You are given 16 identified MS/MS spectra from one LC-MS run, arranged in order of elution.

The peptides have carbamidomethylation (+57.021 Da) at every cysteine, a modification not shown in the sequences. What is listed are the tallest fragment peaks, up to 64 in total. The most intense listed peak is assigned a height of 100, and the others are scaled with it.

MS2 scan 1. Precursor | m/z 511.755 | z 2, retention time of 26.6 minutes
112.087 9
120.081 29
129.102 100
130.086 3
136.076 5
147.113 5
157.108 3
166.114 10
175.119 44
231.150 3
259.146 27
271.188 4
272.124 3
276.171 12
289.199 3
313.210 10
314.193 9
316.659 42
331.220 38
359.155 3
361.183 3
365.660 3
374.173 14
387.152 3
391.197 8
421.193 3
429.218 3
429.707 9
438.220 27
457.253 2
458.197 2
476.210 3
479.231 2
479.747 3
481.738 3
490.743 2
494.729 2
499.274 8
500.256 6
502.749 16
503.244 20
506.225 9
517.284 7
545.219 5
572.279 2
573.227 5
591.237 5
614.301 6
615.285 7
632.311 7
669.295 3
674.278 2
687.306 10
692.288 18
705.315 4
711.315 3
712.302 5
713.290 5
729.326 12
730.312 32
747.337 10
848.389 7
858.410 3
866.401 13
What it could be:
- FKDDADRR - 0.99
Mods: none
Matched intensity: 68%
Residues whose order the peaks leave open: A5-D6
Explained peaks: 175.119 y1 | 316.659 y5 2+ | 331.220 y2 | 730.312 y6-NH3 | 120.081 immonium F | 438.220 y7 2+ | 259.146 y4 2+ | 503.244 parent-NH3 2+ | 692.288 b6 | 502.749 parent-H2O 2+ | 374.173 y6 2+ | 729.326 y6-H2O | 276.171 b2 | 747.337 y6 | 313.210 y2-H2O | 314.193 y2-NH3 | 506.225 b4 | 429.707 y7-NH3 2+ | 112.087 immonium R-NH3 | 391.197 b3 | 499.274 y4-H2O | 517.284 y4 | 615.285 y5-NH3 | 848.389 b7 | 632.311 y5 | 614.301 y5-H2O | 500.256 y4-NH3 | 365.660 y6-NH3 2+ | 429.218 y3-NH3 | 858.410 y7-NH3 | 157.108 y1-H2O | 359.155 int. KDD | 458.197 int. DADR | 674.278 b6-H2O

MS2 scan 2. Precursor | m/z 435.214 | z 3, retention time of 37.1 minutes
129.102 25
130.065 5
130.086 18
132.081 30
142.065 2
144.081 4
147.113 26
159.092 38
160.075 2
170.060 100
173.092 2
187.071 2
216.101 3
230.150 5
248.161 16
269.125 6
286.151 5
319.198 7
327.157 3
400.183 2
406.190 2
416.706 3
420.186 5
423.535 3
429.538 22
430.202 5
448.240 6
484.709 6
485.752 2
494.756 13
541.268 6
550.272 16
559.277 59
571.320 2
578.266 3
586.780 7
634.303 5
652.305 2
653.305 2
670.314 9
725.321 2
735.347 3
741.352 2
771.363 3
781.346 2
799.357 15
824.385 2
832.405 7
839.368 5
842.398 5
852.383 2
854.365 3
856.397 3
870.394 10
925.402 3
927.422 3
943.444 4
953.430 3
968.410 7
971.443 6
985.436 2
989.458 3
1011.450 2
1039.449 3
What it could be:
- WERPTGEEATK - 0.99
Mods: none
Matched intensity: 55%
Residues whose order the peaks leave open: G6-E7
Explained peaks: 559.277 y10 2+ | 159.092 immonium W | 147.113 y1 | 129.102 y1-H2O | 429.538 parent-NH3 3+ | 130.086 y1-NH3 | 550.272 y10-H2O 2+ | 248.161 y2 | 494.756 y9 2+ | 319.198 y3 | 832.405 y8 | 968.410 b8-NH3 | 484.709 b8-NH3 2+ | 448.240 y4 | 420.186 b7-NH3 2+ | 839.368 b7-NH3 | 634.303 y6 | 286.151 int. ER | 230.150 y2-H2O | 1039.449 b9-NH3 | 327.157 b5-NH3 2+ | 416.706 y8 2+ | 735.347 y7 | 856.397 b7 | 653.305 b5-NH3 | 485.752 y9-H2O 2+ | 173.092 int. AT | 985.436 b8 | 187.071 int. GE

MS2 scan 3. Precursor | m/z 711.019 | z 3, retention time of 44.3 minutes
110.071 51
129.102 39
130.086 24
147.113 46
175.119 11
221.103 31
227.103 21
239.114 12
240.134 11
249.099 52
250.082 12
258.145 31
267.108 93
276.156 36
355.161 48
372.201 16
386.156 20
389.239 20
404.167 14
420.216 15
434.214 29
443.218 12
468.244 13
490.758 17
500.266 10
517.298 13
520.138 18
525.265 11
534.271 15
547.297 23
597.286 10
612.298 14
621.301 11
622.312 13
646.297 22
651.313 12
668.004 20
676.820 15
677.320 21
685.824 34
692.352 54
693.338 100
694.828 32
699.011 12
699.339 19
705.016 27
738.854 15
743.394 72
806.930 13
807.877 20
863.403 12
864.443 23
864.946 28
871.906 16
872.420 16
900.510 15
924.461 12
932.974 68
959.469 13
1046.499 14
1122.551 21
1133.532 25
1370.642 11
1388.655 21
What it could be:
- EHHDRPLLSSSEPEQIEK - 0.98
Mods: none
Matched intensity: 69%
Residues whose order the peaks leave open: R5-L7, S11-E12, P13-E14
Explained peaks: 267.108 b2 | 743.394 y6 | 932.974 y16 2+ | 249.099 b2-H2O | 110.071 immonium H | 355.161 int. PEQ | 147.113 y1 | 129.102 y1-H2O | 276.156 y2 | 685.824 b12-H2O 2+ | 694.828 b12 2+ | 258.145 y2-H2O | 434.214 b7-H2O 2+ | 864.946 y15 2+ 13C | 705.016 parent-H2O 3+ | 1133.532 y10 | 130.086 y1-NH3 | 864.443 y15 2+ | 227.103 int. EP | 1388.655 b12 | 386.156 b3-H2O | 807.877 b14 2+ | 668.004 y17 3+ | 389.239 y3 | 490.758 b8-H2O 2+ | 372.201 y6 2+ | 871.906 b15 2+ | 534.271 b9-H2O 2+ | 1046.499 y9 | 404.167 b3 | 468.244 int. PEQI | 517.298 y4 | 959.469 y8 | 806.930 y14 2+ | 924.461 y16-NH3 2+ | 239.114 a2 | 443.218 b7 2+ | 1370.642 b12-H2O | 621.301 b11-H2O 2+ | 597.286 int. PEQIE | 500.266 y4-NH3

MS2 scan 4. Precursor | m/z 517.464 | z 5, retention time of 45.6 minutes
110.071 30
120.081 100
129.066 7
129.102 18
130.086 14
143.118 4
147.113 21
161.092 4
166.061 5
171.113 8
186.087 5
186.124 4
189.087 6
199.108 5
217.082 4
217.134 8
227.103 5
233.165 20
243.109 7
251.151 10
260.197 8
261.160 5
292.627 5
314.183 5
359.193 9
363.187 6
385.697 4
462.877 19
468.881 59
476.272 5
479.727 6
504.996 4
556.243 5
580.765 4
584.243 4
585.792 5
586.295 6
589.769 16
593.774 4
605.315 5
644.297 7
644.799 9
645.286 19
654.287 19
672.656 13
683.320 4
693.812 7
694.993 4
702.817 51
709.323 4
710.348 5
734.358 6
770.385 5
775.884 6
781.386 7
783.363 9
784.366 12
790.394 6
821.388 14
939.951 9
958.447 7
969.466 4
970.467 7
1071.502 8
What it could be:
- LGANVIHEQASGVHVSGHGSQEELK - 0.99
Mods: none
Matched intensity: 25%
Residues whose order the peaks leave open: L1-G2, N4-V5, E8-A10, S11-H14, S16-H18, G19-E23
Explained peaks: 110.071 immonium H | 147.113 y1 | 129.102 y1-H2O | 130.086 y1-NH3 | 672.656 y19 3+ | 939.951 y18 2+ | 260.197 y2 | 1071.502 y10 | 171.113 b2 | 781.386 y22 3+ | 243.109 int. GAN | 790.394 y7 | 586.295 y11 2+ 13C | 775.884 y15 2+ | 710.348 y20 3+ | 585.792 y11 2+ | 143.118 a2

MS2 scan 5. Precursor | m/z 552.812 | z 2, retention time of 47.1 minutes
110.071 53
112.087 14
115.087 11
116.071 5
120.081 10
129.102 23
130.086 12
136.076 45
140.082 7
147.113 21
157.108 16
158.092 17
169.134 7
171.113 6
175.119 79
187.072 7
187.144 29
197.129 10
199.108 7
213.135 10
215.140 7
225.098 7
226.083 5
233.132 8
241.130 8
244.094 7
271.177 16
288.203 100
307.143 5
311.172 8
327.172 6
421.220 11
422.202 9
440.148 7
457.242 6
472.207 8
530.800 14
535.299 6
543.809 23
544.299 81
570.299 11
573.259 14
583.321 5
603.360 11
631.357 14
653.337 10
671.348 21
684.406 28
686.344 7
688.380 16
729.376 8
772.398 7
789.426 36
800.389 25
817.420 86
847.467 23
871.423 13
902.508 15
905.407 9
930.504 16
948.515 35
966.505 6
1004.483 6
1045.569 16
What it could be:
- RTYPIGELR - 0.99
Mods: none
Matched intensity: 64%
Residues whose order the peaks leave open: P4-I5
Explained peaks: 288.203 y2 | 817.420 b7 | 544.299 parent-NH3 2+ | 175.119 y1 | 136.076 immonium Y | 789.426 a7 | 948.515 y8 | 684.406 y6 | 800.389 b7-NH3 | 847.467 y7 | 543.809 parent-H2O 2+ | 671.348 b6-NH3 | 158.092 y1-NH3 | 157.108 y1-H2O | 271.177 y2-NH3 | 688.380 b6 | 930.504 b8 | 902.508 a8 | 112.087 immonium R-NH3 | 631.357 b5 | 603.360 a5 | 421.220 b3 | 241.130 b2-NH3 | 187.072 int. GE | 171.113 int. IG | 457.242 y4-NH3

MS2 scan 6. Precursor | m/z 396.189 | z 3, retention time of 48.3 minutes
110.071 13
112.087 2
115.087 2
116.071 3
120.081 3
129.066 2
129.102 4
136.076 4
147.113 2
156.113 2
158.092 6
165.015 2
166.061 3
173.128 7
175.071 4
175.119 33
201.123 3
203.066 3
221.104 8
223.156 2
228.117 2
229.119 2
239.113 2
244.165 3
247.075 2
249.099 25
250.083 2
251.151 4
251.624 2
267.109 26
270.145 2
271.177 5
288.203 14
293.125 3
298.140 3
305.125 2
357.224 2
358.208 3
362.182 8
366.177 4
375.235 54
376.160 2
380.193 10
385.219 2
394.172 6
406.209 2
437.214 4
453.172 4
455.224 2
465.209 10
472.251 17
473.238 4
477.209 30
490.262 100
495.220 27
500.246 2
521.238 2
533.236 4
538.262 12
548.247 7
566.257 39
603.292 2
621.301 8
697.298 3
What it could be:
- EHLDAMDSLR - 0.99
Mods: none
Matched intensity: 85%
Residues whose order the peaks leave open: E1-H2
Explained peaks: 490.262 y4 | 375.235 y3 | 566.257 b5 | 175.119 y1 | 477.209 b4-H2O | 495.220 b4 | 267.109 b2 | 249.099 b2-H2O | 472.251 y4-H2O | 288.203 y2 | 110.071 immonium H | 538.262 a5 | 380.193 b3 | 362.182 b3-H2O | 621.301 y5 | 548.247 b5-H2O | 173.128 int. SL-CO | 158.092 y1-NH3 | 271.177 y2-NH3 | 473.238 y4-NH3 | 175.071 int. DS-CO | 437.214 int. HLDA | 251.151 int. HL | 366.177 int. HLD | 201.123 int. SL | 203.066 int. DS | 697.298 b6 | 358.208 y3-NH3 | 603.292 y5-H2O | 239.113 a2 | 357.224 y3-H2O | 112.087 immonium R-NH3 | 229.119 int. LD | 247.075 int. MD | 223.156 int. HL-CO

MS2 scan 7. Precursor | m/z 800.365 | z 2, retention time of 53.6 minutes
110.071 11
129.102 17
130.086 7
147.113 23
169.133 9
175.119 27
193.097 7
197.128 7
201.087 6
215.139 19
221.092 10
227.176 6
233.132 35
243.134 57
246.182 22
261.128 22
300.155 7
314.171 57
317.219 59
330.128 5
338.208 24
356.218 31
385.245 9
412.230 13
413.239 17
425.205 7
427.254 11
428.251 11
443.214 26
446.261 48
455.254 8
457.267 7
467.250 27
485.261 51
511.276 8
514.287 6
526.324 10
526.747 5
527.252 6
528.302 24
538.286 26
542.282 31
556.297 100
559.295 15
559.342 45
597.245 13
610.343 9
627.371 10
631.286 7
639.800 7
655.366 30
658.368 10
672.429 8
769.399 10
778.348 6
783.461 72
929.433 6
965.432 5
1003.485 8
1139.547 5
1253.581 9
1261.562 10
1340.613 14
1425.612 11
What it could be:
- GYTPEAIRDFCDR - 0.90
Mods: only the fixed ones
Matched intensity: 9%
Residues whose order the peaks leave open: G1-Y2, P4-E5, A6-D9, F10-D12
Explained peaks: 175.119 y1 | 597.245 y4 | 1425.612 b12 | 221.092 b2 | 1261.562 y10-NH3 | 1003.485 b9 | 631.286 y10-NH3 2+ | 193.097 a2 | 639.800 y10 2+ | 527.252 y8 2+ 13C | 526.747 y8 2+

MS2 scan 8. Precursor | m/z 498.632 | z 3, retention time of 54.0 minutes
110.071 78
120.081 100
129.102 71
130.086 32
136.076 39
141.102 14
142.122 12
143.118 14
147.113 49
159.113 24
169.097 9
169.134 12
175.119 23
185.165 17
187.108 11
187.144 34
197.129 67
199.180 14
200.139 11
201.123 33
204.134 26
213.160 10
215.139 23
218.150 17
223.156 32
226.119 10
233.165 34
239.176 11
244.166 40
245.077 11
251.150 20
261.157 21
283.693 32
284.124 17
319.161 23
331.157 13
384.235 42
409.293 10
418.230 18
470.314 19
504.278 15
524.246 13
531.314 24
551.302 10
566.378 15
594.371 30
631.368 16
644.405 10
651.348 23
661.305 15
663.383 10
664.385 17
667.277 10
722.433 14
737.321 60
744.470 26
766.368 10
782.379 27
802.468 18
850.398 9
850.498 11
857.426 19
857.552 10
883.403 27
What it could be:
- VRQPIQQILVDGK - 0.99
Mods: none
Matched intensity: 30%
Residues whose order the peaks leave open: V1-Q3, P4-I5
Explained peaks: 120.081 b2-NH3 2+ | 129.102 y1-H2O | 147.113 y1 | 384.235 b3 | 130.086 y1-NH3 | 594.371 b5 | 204.134 y2 | 531.314 y5 | 319.161 y3 | 418.230 y4 | 566.378 a5 | 722.433 b6 | 850.498 b7 | 187.108 y2-NH3

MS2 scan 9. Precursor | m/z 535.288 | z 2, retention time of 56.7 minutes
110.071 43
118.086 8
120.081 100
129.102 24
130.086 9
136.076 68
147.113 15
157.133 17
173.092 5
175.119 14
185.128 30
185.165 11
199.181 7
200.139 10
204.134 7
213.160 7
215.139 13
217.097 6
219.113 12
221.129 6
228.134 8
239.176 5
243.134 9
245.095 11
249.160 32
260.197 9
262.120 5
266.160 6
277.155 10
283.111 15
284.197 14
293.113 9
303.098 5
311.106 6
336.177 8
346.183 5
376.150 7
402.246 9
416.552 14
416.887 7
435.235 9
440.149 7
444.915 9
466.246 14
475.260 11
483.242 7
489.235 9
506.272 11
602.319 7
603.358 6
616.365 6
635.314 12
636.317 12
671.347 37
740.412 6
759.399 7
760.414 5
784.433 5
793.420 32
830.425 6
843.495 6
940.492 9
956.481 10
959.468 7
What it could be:
- LYGFNNLTK - 0.90
Mods: none
Matched intensity: 35%
Residues whose order the peaks leave open: G3-T8
Explained peaks: 120.081 immonium F | 136.076 immonium Y | 249.160 a2 | 793.420 y7 | 129.102 y1-H2O | 147.113 y1 | 956.481 y8 | 277.155 b2 | 130.086 y1-NH3
Probably mixed in: IAAEGTVEAYIHGGGR, charge 3, m/z 534.28; its peaks: 175.119 y1 | 185.128 b2 | 346.183 y4 | 483.242 y5 | 830.425 y8 | 959.468 y9

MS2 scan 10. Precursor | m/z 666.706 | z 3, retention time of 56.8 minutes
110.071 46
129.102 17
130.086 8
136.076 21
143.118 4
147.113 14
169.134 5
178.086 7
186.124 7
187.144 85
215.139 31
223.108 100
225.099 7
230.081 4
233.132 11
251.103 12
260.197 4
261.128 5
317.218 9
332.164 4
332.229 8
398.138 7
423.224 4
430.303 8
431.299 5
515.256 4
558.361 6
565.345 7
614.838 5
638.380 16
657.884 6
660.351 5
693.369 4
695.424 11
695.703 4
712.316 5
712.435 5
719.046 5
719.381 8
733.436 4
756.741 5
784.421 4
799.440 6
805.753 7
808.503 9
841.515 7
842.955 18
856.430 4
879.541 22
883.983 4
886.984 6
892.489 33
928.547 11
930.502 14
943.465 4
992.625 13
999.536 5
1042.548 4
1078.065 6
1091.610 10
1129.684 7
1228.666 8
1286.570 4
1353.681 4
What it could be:
- TIVSGIAQHYSPEALVGKK - 0.99
Mods: none
Matched intensity: 61%
Residues whose order the peaks leave open: T1-I2, G5-Q8, P12-L15, G17-K18
Explained peaks: 223.108 int. YS-CO | 187.144 a2 | 110.071 immonium H | 892.489 y17 2+ | 215.139 b2 | 136.076 immonium Y | 842.955 y16 2+ | 129.102 y1-H2O | 147.113 y1 | 251.103 int. YS | 928.547 y9 | 1091.610 y10 | 1228.666 y11 | 332.229 y3 | 130.086 y1-NH3 | 841.515 y8 | 186.124 int. GK | 799.440 y15 2+ | 431.299 y4 | 614.838 y11 2+ | 883.983 y17-NH3 2+

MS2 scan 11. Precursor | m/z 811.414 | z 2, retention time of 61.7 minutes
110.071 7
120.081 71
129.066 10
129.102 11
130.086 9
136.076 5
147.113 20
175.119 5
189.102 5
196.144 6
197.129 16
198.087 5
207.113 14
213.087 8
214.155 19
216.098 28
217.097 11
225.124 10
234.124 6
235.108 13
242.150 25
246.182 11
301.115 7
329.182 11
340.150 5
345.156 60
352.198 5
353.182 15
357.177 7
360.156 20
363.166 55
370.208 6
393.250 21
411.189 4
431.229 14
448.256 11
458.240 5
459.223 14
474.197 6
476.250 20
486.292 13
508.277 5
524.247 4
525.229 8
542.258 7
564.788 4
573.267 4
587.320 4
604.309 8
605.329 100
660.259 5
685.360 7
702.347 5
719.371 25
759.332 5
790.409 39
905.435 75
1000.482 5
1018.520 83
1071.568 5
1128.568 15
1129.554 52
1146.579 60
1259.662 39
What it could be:
- FSQIQLDANPDFVK - 0.99
Mods: none
Matched intensity: 86%
Residues whose order the peaks leave open: F1-S2
Explained peaks: 605.329 y5 | 1018.520 y9 | 905.435 y8 | 120.081 immonium F | 345.156 b3-H2O | 1146.579 y10 | 363.166 b3 | 1129.554 y10-NH3 | 790.409 y7 | 1259.662 y11 | 216.098 int. SQ | 242.150 int. QI | 719.371 y6 | 393.250 y3 | 476.250 b4 | 147.113 y1 | 360.156 int. PDF | 214.155 int. QI-CO | 1128.568 y10-H2O | 459.223 b4-NH3 | 207.113 a2 | 235.108 b2 | 329.182 int. SQI | 246.182 y2 | 217.097 b2-H2O | 448.256 a4 | 129.102 y1-H2O | 130.086 y1-NH3 | 213.087 int. PD | 604.309 b5 | 685.360 y12-H2O 2+ | 357.177 int. QLD | 301.115 int. DAN | 370.208 int. QIQ | 474.197 int. NPDF | 458.240 b4-H2O | 702.347 y6-NH3 | 198.087 int. SQ-H2O | 1000.482 b9-NH3 | 508.277 y4 | 587.320 y5-H2O | 564.788 y10-H2O 2+

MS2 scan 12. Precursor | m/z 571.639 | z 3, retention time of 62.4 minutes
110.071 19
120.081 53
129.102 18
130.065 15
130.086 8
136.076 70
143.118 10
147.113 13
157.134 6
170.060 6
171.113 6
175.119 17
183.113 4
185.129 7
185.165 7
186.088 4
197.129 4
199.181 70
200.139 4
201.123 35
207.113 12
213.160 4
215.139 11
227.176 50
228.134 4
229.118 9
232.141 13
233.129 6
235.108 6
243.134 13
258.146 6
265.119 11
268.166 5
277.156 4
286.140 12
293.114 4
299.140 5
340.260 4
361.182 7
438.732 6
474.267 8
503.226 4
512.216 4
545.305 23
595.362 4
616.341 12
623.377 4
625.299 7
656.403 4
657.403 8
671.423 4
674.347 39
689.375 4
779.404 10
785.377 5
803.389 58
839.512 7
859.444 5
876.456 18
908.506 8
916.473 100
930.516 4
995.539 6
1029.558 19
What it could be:
- YYANIVLPYGGQVQK - 0.90
Mods: none
Matched intensity: 19%
Residues whose order the peaks leave open: Y1-N4, V6-L7, G10-Q14
Explained peaks: 136.076 immonium Y | 876.456 y8 | 129.102 y1-H2O | 147.113 y1 | 616.341 y6 | 779.404 y7 | 130.086 y1-NH3 | 625.299 b5 | 438.732 y8 2+ | 258.146 y2-NH3 | 299.140 a2 | 512.216 b4
Probably mixed in: ILLEEALEGR, charge 2, m/z 571.83; its peaks: 175.119 y1 | 227.176 b2 | 232.141 y2 | 340.260 b3 | 361.182 y3 | 474.267 y4 | 545.305 y5 | 674.347 y6 | 803.389 y7 | 916.473 y8 | 1029.558 y9

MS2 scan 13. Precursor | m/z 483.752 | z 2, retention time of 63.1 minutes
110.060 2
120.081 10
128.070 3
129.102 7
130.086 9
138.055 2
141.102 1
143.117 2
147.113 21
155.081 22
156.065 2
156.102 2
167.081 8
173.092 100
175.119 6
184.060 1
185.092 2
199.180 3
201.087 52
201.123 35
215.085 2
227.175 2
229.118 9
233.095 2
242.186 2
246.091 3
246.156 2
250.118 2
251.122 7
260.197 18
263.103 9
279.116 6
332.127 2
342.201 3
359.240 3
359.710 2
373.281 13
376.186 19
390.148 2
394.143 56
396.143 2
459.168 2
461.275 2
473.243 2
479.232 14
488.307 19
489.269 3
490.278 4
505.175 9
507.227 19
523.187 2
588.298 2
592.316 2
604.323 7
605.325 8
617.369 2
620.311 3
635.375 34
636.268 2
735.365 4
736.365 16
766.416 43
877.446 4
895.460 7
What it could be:
- AEMFDLIK - 0.99
Mods: none
Matched intensity: 71%
Residues whose order the peaks leave open: none
Explained peaks: 173.092 a2 | 394.143 int. MFD | 201.087 b2 | 766.416 y6 | 635.375 y5 | 147.113 y1 | 507.227 int. MFDL | 376.186 int. FDL | 488.307 y4 | 260.197 y2 | 373.281 y3 | 120.081 immonium F | 263.103 int. FD | 130.086 y1-NH3 | 129.102 y1-H2O | 251.122 int. MF-CO | 895.460 y7 | 279.116 int. MF | 877.446 y7-H2O | 342.201 int. DLI | 199.180 int. LI-CO | 489.269 int. FDLI | 523.187 int. EMFD | 617.369 y5-H2O | 242.186 y2-H2O | 332.127 b3 | 227.175 int. LI
Probably mixed in: DIMNMLAR, charge 2, m/z 482.24; its peaks: 175.119 y1 | 229.118 b2 | 246.156 y2 | 359.240 y3 | 490.278 y4 | 604.323 y5 | 735.365 y6

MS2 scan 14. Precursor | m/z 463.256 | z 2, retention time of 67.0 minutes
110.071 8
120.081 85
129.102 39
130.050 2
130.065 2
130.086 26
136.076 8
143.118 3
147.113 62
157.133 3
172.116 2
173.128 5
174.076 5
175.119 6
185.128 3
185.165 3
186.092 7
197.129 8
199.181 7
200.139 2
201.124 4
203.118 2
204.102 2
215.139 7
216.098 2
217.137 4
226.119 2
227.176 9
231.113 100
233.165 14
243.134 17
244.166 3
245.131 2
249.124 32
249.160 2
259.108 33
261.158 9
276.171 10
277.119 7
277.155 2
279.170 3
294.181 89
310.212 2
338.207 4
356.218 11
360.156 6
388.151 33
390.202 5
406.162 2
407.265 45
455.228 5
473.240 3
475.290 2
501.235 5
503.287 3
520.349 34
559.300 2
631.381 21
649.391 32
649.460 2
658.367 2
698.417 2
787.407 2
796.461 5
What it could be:
- EFELLFK - 0.99
Mods: none
Matched intensity: 75%
Residues whose order the peaks leave open: none
Explained peaks: 294.181 y2 | 120.081 immonium F | 147.113 y1 | 407.265 y3 | 129.102 y1-H2O | 520.349 y4 | 259.108 b2-H2O | 388.151 b3-H2O | 649.391 y5 | 249.124 a2 | 130.086 y1-NH3 | 631.381 y5-H2O | 243.134 int. EL | 233.165 int. LF-CO | 356.218 int. ELL | 276.171 y2-H2O | 261.158 int. LF | 227.176 int. LL | 215.139 int. EL-CO | 277.119 b2 | 199.181 int. LL-CO | 796.461 y6 | 390.202 int. FEL | 501.235 b4-H2O | 338.207 int. ELL-H2O | 503.287 int. FELL | 406.162 b3 | 277.155 y2-NH3

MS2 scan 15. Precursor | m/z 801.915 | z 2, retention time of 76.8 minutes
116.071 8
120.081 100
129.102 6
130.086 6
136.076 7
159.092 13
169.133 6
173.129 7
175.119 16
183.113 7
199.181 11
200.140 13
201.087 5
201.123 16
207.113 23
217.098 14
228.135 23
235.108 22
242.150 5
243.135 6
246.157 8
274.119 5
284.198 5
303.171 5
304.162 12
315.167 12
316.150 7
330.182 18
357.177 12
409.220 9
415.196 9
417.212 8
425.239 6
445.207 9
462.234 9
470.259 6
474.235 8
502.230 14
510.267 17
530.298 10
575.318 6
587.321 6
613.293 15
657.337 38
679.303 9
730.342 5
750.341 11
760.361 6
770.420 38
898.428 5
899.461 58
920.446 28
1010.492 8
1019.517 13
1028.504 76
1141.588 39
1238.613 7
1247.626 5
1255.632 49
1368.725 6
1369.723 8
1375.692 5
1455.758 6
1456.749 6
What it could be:
- FSLNLEELFTYAR - 0.99
Mods: none
Matched intensity: 73%
Residues whose order the peaks leave open: none
Explained peaks: 120.081 immonium F | 1028.504 y8 | 899.461 y7 | 1255.632 y10 | 1141.588 y9 | 657.337 y5 | 770.420 y6 | 228.135 int. LN | 207.113 a2 | 235.108 b2 | 330.182 b3-H2O | 510.267 y4 | 175.119 y1 | 201.123 int. SL | 217.098 b2-H2O | 200.140 int. LN-CO | 315.167 int. SLN | 357.177 int. NLE | 462.234 b4 | 409.220 y3 | 445.207 b4-NH3 | 1010.492 y8-H2O | 246.157 y2 | 1369.723 y11 13C | 183.113 int. SL-H2O | 1238.613 y10-NH3 | 136.076 immonium Y | 173.129 int. SL-CO | 243.135 int. LE | 470.259 int. LNLE | 575.318 b5 | 1456.749 y12 13C | 1455.758 y12 | 1368.725 y11

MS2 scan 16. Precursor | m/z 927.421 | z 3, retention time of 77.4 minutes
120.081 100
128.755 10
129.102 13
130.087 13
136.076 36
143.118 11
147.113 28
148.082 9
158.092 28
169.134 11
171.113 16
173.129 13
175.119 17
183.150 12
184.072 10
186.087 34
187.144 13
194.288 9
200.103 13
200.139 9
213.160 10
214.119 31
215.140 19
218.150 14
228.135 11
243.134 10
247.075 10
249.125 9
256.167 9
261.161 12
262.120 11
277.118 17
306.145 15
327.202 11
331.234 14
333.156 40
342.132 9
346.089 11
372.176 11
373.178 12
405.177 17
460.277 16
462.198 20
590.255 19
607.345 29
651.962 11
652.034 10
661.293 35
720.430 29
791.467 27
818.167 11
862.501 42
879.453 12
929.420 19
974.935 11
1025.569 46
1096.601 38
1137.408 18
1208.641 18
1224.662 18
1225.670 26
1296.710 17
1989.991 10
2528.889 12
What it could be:
- NAFEQAMDDDFNSAQAYAALFELAK - 0.99
Mods: none
Matched intensity: 70%
Residues whose order the peaks leave open: N1-A2, M7-D10, F11-A14
Explained peaks: 120.081 immonium F | 1025.569 y9 | 862.501 y8 | 333.156 b3 | 1096.601 y10 | 136.076 immonium Y | 661.293 b6 | 186.087 b2 | 720.430 y6 | 607.345 y5 | 158.092 a2 | 147.113 y1 | 791.467 y7 | 1225.670 y11 13C | 462.198 b4 | 590.255 b5 | 215.140 int. EL-CO | 1224.662 y11 | 1137.408 b10 | 277.118 int. FE | 405.177 int. FEQ | 460.277 y4 | 306.145 int. AYA | 331.234 y3 | 218.150 y2 | 200.103 int. QA | 130.087 y1-NH3 | 129.102 y1-H2O | 261.161 int. LF | 346.089 int. DDD | 262.120 int. FN | 243.134 int. EL | 247.075 int. MD | 249.125 int. FE-CO | 256.167 int. AAL | 200.139 y2-H2O

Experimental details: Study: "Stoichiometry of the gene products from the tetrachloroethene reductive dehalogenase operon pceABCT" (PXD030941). Organism: Dehalobacter restrictus. enzyme=trypsin. The instrument in this experiment was Orbitrap Exploris 480; ions were fragmented by HCD.